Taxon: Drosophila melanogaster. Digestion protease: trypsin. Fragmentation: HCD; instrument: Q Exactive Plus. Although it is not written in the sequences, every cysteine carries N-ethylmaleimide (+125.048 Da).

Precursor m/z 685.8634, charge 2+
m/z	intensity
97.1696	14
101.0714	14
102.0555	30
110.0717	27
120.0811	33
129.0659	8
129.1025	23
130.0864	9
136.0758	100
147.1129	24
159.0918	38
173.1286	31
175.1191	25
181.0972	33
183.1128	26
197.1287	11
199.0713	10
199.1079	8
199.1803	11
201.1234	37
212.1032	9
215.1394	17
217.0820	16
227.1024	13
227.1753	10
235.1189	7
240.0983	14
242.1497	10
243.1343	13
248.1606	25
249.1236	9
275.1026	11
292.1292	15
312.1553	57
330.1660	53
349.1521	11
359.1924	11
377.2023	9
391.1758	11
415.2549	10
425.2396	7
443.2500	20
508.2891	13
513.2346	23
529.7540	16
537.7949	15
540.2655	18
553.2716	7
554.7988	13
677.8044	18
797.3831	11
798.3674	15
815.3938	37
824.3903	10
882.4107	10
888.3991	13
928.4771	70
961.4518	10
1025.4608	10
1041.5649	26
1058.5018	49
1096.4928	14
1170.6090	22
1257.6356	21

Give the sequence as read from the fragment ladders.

The neutral mass is 1369.712 Da for the 2+ precursor at m/z 685.8634.

y ions, from the C-terminus, starting at water plus a proton (19.018):
y1 147.1129: +128.0951 = K
y2 248.1606: +101.0477 = T
y3 377.2023: +129.0417 = a mass that would fit E
y4 540.2655: +163.0632 = Y
y6 815.3938: +275.1283 = a gap consistent with F + Q, or K + M(+15.99)
y7 928.4771: +113.0833 = L/I
y8 1041.5649: +113.0878 = L/I
y9 1170.6090: +129.0441 = E
y10 1257.6356: +87.0266 = S
From the last y ion up to MH+: 113.08 = L/I

From a start of one proton (1.007), the b ions read from the N-terminal end:
b2 201.1234: +200.1161 = a gap consistent with L/I + S, or T + V
b3 330.1660: +129.0426 = E
b4 443.2500: +113.0840 = L/I

What the steps support is LSELL[gap 275.1283]Y[gap 129.0417]TK; they leave the rest open. L stands for leucine or isoleucine, which have the same mass.

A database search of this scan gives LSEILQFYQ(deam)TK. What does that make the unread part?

Gap 275.1283 -> QF (275.127)
Gap 129.0417 -> Q(deam) (129.043)
Its calculated mass is 1369.713 Da, and the precursor gives 1369.712.

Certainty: 0.99
Identified fragments:
101.0714  immonium Q
102.0555  immonium E
120.0811  immonium F
129.1025  y1-H2O
130.0864  y1-NH3
136.0758  immonium Y
147.1129  y1
173.1286  a2
183.1128  b2-H2O
199.0713  internal SE-H2O
199.1803  internal IL-CO
201.1234  b2
215.1394  internal EI-CO
217.0820  internal SE
227.1753  internal IL
242.1497  internal LQ
243.1343  internal EI
248.1606  y2
312.1553  b3-H2O
330.1660  b3
359.1924  y3-H2O
377.2023  y3
415.2549  a4
425.2396  b4-H2O
443.2500  b4
540.2655  y4
797.3831  y6-H2O
798.3674  y6-NH3
815.3938  y6
928.4771  y7
1041.5649  y8
1170.6090  y9
1257.6356  y10